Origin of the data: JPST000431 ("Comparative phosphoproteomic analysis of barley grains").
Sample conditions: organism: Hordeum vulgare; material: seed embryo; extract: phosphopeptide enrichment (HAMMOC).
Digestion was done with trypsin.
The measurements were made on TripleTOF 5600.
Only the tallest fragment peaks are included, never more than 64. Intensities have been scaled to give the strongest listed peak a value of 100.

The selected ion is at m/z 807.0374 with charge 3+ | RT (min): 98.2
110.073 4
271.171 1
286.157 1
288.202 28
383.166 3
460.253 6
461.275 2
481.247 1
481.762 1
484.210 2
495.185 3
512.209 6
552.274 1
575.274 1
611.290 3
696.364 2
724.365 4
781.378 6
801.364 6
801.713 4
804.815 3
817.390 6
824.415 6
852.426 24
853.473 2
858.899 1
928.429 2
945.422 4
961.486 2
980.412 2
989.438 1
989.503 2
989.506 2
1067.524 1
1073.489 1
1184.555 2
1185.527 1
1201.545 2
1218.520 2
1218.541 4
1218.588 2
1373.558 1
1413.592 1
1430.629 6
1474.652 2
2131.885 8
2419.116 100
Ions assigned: none
Candidate peptides: no reliable match
Neutral mass: 2418.090 Da